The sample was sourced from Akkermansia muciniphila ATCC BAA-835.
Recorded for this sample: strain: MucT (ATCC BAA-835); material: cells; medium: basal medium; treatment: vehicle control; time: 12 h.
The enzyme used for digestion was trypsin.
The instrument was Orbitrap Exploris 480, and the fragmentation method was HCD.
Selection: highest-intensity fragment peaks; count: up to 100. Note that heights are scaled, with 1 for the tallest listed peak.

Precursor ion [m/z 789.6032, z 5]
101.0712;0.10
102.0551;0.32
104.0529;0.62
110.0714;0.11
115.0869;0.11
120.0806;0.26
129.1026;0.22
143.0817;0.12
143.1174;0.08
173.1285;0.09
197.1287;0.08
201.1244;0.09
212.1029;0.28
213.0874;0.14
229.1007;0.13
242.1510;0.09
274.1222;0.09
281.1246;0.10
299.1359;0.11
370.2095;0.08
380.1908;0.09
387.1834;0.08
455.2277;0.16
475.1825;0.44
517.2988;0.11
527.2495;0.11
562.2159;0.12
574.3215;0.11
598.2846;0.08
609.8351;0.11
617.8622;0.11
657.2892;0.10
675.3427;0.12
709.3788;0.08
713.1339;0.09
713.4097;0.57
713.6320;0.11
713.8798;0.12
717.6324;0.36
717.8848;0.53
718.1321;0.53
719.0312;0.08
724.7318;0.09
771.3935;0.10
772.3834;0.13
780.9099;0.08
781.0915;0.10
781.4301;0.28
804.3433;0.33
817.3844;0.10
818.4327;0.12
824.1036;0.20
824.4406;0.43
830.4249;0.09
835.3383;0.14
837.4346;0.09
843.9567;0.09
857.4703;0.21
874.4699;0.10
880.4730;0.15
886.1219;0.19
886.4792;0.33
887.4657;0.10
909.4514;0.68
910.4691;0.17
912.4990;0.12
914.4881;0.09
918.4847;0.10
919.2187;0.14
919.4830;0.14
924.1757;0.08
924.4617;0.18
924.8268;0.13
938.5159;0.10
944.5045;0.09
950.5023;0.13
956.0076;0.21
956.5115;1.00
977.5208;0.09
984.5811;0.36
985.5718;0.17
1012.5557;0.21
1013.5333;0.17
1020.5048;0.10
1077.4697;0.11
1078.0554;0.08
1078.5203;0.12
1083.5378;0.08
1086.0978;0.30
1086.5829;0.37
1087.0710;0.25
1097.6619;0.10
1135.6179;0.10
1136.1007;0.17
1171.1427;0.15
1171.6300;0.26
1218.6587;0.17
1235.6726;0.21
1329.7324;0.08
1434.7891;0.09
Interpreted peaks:
  517.2988 y4
  713.4097 y6 +PV
  984.5811 y9 +GTL
  1097.6619 y10 +L
  617.8622 y11 2+ +H
  843.9567 y15 2+
  912.4990 y16 2+ +H
  956.0076 y17 2+ +S
  1012.5557 y18 2+ +L
  1086.0978 y19 2+ +F
  1135.6179 y20 2+ +V
  1171.1427 y21 2+ +A
  781.0915 y21 3+
  1235.6726 y22 2+ +E
  824.1036 y22 3+
  956.5115 y26 3+
  143.0817 b2 +AA
  274.1222 b3 +M
  835.3383 b8
  1077.4697 b10 +LE
  129.1026 y1-H2O
  387.1834 y3-NH3
  115.0869 a2
  281.1246 int. PNS-H2O
  299.1359 int. PNS
  475.1825 int. PDFD
  527.2495 int. PNSVE
  562.2159 int. PDFDS
  598.2846 int. PNSVEA
  101.0712 imm(Q)
  102.0551 imm(E)
  104.0529 imm(M)
  110.0714 imm(H)
  120.0806 imm(F)
  824.4406 y22 3+ isotope
Putative IDs:
#1 AAMPDFDSLEPNSVEAVFLSHSHLDHLGTLPVLQEK - 90%
Modifications: none
Elemental formula: C176H271N45O56S
Calculated mass: 3942.9462 Da
Mass error: +8.5 ppm
Intensity explained: 42%
Bond coverage: 17 of 35
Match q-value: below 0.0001
Protein: Beta-lactamase domain protein (Amuc_1883, B2UN86)
Residues: 41-76
Protein's organism: Akkermansia muciniphila
Neutral mass: 3942.980 Da